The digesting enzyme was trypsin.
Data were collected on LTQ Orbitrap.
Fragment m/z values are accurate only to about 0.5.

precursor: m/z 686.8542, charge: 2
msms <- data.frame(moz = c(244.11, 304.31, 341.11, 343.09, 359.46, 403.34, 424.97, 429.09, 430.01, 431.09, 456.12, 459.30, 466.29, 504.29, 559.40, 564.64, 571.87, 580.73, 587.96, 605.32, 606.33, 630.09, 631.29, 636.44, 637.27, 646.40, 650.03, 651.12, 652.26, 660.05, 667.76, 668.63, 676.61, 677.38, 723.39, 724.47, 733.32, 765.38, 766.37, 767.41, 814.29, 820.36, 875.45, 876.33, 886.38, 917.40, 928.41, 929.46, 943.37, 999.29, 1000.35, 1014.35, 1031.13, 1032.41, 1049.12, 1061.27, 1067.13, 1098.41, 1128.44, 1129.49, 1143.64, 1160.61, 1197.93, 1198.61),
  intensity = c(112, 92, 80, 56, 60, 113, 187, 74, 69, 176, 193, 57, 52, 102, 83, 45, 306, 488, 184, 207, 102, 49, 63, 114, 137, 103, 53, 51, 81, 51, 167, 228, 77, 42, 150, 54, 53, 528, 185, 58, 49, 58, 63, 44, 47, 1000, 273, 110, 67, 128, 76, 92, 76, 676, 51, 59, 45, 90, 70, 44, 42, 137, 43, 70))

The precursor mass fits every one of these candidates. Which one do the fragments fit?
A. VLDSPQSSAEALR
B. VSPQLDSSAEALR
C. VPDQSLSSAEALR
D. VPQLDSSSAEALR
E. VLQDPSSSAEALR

E
Count of matched b and y ions: 11 for A, 9 for B, 9 for C, 9 for D and 16 for E.

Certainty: firm
Fragment annotation: 917.40: y9, 1032.41: y10, 580.73: y11²⁺, 571.87: y11-H2O²⁺, 456.12: b4, 637.27: y12²⁺, 1160.61: y11, 646.40: y6, 1014.35: b10, 559.40: y5, 1198.61: b12, 820.36: y8, 459.30: y9²⁺, 733.32: y7, 814.29: b8